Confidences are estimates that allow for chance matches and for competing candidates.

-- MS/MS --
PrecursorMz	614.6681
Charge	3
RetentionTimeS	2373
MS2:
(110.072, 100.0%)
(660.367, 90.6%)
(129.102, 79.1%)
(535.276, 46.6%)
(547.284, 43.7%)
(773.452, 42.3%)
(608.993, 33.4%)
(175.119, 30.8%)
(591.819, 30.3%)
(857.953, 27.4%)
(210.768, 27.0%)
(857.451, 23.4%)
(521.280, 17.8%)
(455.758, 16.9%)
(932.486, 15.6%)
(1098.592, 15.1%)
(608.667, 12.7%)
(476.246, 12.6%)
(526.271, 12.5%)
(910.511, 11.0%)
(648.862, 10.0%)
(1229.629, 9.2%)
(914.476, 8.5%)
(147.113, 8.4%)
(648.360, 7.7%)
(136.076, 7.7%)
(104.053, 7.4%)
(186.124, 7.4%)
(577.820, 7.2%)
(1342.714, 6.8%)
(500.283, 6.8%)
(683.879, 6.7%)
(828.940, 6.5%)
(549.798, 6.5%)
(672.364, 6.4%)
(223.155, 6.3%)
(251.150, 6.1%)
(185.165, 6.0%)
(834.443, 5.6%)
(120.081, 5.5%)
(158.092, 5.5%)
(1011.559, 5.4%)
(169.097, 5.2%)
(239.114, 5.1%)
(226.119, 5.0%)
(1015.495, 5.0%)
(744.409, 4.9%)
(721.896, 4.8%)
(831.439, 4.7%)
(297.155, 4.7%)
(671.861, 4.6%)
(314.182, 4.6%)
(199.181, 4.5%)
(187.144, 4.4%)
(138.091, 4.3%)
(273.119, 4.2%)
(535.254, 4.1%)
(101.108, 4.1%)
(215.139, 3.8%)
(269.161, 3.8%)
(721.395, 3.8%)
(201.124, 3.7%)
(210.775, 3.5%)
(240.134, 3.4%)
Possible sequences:
1. KGGASVLMSTHILATAER [99%]
Modified residues: none
Monoisotopic mass: 1840.9829 Da
From protein: ABC-type transporter ATP-binding protein EcsA (ecsA, P55339)
Species: Bacillus subtilis
Precursor neutral mass: 1840.982 Da
Peaks accounted for:
| m/z | ion |
|---|---|
| 110.072 | imm. H |
| 660.367 | y6 |
| 535.276 | b11++ |
| 547.284 | y5 |
| 773.452 | y7 |
| 608.993 | precursor-NH3+++ |
| 175.119 | y1 |
| 591.819 | b12++ |
| 857.953 | y17++ 13C |
| 857.451 | y17++ |
| 455.758 | y8++ |
| 932.486 | b10 |
| 1098.592 | y10 |
| 608.667 | precursor-H2O+++ |
| 476.246 | y4 |
| 526.271 | b11-H2O++ |
| 910.511 | y8 |
| 648.862 | b13++ 13C |
| 1229.629 | y11 |
| 914.476 | b10-H2O |
| 648.360 | b13++ |
| 104.053 | imm. M |
| 186.124 | b2 |
| 1342.714 | y12 |
| 500.283 | b6 |
| 683.879 | b14++ |
| 828.940 | y16++ |
| 549.798 | y10++ |
| 672.364 | y12++ 13C |
| 223.155 | HI-CO internal |
| 251.150 | HI internal |
| 834.443 | b17++ |
| 158.092 | y1-NH3 |
| 1011.559 | y9 |
| 169.097 | b2-NH3 |
| 239.114 | TH internal |
| 226.119 | b3-NH3 |
| 744.409 | b8 |
| 721.896 | y13++ 13C |
| 831.439 | b9 |
| 297.155 | b4-NH3 |
| 671.861 | y12++ |
| 314.182 | b4 |
| 273.119 | GGAS internal |
| 101.108 | a1 |
| 721.395 | y13++ |

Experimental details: The sample was obtained from Bacillus subtilis subsp. subtilis str. 168. Conditions of this sample: strain: 168; material: cell debris (insoluble fraction); treatment: in-cell crosslinking with DSSO; fraction: SCX 14. Enzymatic digestion was performed using trypsin. Mass spectrometer used: Q Exactive HF.